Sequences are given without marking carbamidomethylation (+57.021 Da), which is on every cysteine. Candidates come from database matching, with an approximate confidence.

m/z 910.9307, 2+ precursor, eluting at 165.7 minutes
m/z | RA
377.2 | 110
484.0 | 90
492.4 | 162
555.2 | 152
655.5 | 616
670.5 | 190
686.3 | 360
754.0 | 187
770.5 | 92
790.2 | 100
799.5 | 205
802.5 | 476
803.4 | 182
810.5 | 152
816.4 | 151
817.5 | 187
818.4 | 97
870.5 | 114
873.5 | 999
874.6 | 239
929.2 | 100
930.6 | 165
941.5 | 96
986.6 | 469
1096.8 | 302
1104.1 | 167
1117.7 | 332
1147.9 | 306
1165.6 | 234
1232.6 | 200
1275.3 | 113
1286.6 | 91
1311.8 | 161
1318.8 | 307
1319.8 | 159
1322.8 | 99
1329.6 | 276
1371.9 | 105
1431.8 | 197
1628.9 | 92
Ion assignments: y3 +MAR (377.2); y4 +D (492.4); y5 +Y (655.5); y6 +F (802.5); y7 +A (873.5); y8 +I (986.6); y9 +M (1117.7); y11 +SN (1318.8); y12 +L (1431.8); y14²⁺ +GM (810.5); b11 (1165.6); b7-NH3 (686.3); b8-H2O (816.4); b8-NH3 (817.5); b9-NH3 (930.6); b12-NH3 (1311.8); b15-NH3 (1628.9); y6+i (803.4); b8-NH3+i (818.4); y7+i (874.6); y11+i (1319.8)
Sequence: TVGMLSNMIAFYDMAR picked at isotope +1 0.70; else TVGMLSN(deam)MIAFYDMAR 0.15
Deamidation and a 13C precursor both add about 1 Da.
Species: Bos taurus | Measured neutral mass: 1819.847 Da (M+1 peak)

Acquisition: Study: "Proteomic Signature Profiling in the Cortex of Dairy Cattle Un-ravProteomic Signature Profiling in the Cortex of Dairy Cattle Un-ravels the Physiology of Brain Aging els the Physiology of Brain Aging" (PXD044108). In terms of species, the sample is from Bos taurus. The sample: material: brain cortex; health: healthy; treatment: adult (7-12 years). Digestion protease: trypsin. Acquisition details: instrument LTQ Orbitrap, fragmentation CID. Fragment tolerance: 0.5 m/z.